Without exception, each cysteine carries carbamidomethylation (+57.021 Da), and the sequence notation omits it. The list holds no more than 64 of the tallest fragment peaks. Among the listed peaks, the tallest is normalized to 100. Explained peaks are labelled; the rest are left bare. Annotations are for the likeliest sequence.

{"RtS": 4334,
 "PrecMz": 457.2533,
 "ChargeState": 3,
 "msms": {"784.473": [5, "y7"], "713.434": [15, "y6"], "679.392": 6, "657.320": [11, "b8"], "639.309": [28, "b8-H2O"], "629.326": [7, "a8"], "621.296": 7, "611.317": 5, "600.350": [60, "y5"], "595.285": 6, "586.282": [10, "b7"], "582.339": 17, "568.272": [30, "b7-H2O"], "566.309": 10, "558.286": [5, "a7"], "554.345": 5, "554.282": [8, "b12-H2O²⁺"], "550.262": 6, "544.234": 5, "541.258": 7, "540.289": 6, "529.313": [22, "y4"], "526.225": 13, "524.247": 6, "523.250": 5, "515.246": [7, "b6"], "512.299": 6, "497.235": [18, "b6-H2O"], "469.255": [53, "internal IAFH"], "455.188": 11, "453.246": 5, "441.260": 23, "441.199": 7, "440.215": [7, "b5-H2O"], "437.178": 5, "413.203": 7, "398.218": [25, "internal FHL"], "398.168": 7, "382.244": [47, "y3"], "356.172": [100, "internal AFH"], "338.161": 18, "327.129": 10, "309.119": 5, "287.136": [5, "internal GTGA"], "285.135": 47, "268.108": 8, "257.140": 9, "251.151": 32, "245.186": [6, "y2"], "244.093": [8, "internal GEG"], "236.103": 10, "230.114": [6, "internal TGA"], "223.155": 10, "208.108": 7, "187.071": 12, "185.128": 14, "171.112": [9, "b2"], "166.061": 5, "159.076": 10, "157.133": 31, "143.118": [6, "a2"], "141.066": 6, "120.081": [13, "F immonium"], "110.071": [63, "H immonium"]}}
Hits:
1. LGEGTGAAIAFHLL, probability 0.99
Mods: none
Monoisotopic mass: 1368.7402 Da
Precursor mass error: -1.5 ppm
Bond coverage: 8 of 13
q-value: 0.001
Specificity: one end was not made by the enzyme

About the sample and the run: For digestion, trypsin was used. Instrument used: Orbitrap Exploris 480. Fragmentation used: HCD.